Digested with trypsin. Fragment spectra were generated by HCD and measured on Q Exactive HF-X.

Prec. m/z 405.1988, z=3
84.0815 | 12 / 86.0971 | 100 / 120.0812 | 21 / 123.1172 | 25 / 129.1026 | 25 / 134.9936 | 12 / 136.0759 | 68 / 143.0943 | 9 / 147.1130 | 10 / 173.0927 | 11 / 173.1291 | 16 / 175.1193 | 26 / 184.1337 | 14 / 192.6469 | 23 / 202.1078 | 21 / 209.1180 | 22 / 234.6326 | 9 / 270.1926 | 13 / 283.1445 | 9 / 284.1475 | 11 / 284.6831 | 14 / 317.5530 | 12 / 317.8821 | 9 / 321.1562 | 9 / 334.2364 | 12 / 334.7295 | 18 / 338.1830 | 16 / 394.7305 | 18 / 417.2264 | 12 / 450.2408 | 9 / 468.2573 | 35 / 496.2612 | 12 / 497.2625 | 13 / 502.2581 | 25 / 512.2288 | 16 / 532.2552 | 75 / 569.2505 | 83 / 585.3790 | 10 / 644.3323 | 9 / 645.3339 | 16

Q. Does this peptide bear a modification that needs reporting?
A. Yes, oxidation on M3, carbamidomethylation on C7 and methylation on R9.

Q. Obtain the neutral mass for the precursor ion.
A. 1212.575 Da = 3 × (m/z − 1.00728).

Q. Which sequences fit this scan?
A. {"RLM[Oxidation]DLGC[Carbamidomethyl]YR[Methyl]": "firm"}

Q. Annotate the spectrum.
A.
512.2288 → y3+ +C[Carbamidomethyl]YR[Methyl]
569.2505 → y4+ +G
270.1926 → b2+ +RL
417.2264 → b3+ +M[Oxidation]
209.1180 → b3++
532.2552 → b4+ +D
645.3339 → b5+ +L
468.2573 → b4-CH4SO+
86.0971 → imm L/I
136.0759 → imm Y

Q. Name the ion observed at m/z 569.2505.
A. mz=569.2505; ion=y4+; description=the last 4 residues (GCYR), charge 1+

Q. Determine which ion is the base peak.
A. m/z 86.0971 = imm L/I; the immonium ion of leucine or isoleucine.

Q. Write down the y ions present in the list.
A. y3 and y4.